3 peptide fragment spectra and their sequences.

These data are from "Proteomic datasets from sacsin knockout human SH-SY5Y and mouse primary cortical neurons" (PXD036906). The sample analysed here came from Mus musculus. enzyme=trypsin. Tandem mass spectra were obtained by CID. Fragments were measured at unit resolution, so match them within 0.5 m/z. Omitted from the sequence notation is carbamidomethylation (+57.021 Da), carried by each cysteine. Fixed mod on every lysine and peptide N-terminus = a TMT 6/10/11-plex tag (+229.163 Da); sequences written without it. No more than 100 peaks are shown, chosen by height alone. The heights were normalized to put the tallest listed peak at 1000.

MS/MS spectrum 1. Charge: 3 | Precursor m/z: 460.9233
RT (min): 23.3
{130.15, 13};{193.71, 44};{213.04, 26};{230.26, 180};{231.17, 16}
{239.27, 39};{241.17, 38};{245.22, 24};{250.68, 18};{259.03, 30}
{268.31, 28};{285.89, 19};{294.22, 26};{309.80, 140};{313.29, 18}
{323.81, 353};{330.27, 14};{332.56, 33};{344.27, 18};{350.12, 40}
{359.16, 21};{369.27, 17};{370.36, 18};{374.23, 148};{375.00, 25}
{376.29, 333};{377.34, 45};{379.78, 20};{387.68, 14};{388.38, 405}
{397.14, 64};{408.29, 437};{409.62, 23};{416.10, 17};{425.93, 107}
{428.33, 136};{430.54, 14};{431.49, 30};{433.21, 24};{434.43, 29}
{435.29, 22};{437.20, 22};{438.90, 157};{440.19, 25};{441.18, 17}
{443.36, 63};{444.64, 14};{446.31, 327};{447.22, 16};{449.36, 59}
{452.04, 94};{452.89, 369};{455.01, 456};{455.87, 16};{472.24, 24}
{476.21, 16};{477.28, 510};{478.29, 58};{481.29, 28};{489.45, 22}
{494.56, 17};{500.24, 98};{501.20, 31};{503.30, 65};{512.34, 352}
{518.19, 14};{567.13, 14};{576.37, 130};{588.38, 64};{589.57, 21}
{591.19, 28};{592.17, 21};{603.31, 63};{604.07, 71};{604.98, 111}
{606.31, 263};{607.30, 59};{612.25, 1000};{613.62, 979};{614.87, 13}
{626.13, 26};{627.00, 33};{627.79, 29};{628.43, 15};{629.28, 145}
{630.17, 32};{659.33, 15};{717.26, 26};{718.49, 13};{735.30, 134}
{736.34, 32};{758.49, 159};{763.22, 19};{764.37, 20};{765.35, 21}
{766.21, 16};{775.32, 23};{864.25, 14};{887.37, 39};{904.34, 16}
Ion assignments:
323.81 → b3++
376.29 → y1+
377.34 → y1+ isotope
388.38 → b4++
452.89 → b5++
455.01 → parent-H2O+++
477.28 → y2+
478.29 → y2+ isotope
500.24 → b2-NH3+
501.20 → b2-NH3+ isotope
503.30 → b6++
606.31 → y3+
607.30 → y3+ isotope
629.28 → b3-NH3+
630.17 → b3-NH3+ isotope
735.30 → y4+
736.34 → y4+ isotope
775.32 → b4+
Best candidate: RMEEETK - confident
Share of listed intensity explained: 36%

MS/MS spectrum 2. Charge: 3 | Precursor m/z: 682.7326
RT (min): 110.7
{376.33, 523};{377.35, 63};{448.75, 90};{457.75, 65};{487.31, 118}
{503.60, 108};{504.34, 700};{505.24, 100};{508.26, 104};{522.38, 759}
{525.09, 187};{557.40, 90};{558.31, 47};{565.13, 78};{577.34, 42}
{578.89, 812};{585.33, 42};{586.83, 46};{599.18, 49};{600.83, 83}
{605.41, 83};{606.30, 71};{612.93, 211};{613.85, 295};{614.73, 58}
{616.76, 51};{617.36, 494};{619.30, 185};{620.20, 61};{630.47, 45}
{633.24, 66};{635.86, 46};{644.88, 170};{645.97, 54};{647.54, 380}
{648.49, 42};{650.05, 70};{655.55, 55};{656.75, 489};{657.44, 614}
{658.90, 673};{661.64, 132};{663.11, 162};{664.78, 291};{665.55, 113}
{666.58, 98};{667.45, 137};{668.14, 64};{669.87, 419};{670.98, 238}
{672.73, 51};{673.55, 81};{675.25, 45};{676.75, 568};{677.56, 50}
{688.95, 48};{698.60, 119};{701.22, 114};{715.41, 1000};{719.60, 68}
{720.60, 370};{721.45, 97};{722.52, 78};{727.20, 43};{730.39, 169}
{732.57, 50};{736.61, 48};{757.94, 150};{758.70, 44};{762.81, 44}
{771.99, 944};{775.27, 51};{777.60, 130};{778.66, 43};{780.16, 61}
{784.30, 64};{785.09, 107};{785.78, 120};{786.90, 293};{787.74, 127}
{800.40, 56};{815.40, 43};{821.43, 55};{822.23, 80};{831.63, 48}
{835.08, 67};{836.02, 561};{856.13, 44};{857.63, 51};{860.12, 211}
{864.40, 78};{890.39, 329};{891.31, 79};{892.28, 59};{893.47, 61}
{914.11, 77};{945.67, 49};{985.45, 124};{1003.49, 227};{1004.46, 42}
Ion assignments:
376.33 → y1+
377.35 → y1+ isotope
448.75 → b6-H2O++
487.31 → y2-NH3+
504.34 → y2+
505.24 → y2+ isotope
522.38 → b7++
577.34 → b3+
578.89 → b8++
617.36 → y3+
658.90 → b9++
676.75 → parent-H2O+++
715.41 → b10++
730.39 → y4+
771.99 → b11++
777.60 → b5+
778.66 → b5+ isotope
836.02 → b12++
890.39 → y5+
891.31 → y5+ isotope
1003.49 → y6+
1004.46 → y6+ isotope
Best candidate: LSFISHELCLLQK - confident
Share of listed intensity explained: 48%

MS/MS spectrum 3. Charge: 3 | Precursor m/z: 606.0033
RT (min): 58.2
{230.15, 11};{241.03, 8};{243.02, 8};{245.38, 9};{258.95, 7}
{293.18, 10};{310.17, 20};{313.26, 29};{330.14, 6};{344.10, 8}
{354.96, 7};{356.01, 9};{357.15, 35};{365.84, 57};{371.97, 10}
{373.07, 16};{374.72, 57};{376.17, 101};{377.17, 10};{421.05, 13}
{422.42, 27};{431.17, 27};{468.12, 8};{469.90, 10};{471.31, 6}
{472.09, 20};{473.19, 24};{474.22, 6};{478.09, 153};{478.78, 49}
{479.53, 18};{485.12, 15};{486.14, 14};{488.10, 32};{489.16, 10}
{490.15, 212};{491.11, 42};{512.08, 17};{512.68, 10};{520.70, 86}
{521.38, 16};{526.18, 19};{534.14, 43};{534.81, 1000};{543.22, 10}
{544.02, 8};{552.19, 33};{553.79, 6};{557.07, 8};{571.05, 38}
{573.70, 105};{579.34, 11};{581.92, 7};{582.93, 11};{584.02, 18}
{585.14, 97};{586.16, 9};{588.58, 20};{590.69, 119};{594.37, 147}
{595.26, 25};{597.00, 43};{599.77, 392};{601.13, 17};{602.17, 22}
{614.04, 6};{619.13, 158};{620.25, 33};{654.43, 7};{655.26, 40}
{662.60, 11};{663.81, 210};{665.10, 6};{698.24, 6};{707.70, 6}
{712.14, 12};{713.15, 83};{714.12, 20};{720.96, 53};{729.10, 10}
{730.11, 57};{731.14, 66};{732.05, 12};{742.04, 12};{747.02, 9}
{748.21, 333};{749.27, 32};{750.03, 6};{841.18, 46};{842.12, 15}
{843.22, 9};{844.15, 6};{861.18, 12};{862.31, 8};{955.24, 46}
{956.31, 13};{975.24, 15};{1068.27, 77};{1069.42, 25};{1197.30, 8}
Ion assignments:
374.72 → y4++
376.17 → y1+
377.17 → y1+ isotope
431.17 → y5++
473.19 → y2-NH3+
474.22 → y2-NH3+ isotope
478.09 → b6++
488.10 → y6++
490.15 → y2+
491.11 → y2+ isotope
534.81 → b7++
552.19 → y7++
585.14 → b3+
586.16 → b3+ isotope
590.69 → b8-H2O++ or b8-NH3++
602.17 → y3-NH3+
619.13 → y3+
620.25 → y3+ isotope
663.81 → b9++ or y9-H2O++
713.15 → b4+
714.12 → b4+ isotope
720.96 → b10++
730.11 → y4-H2O+
731.14 → y4-NH3+
732.05 → y4-NH3+ isotope
748.21 → y4+
749.27 → y4+ isotope
841.18 → b5+
842.12 → b5+ isotope
955.24 → b6+
956.31 → b6+ isotope
1068.27 → b7+
1069.42 → b7+ isotope
Best candidate: NQLQQNIEENK - confident
Share of listed intensity explained: 66%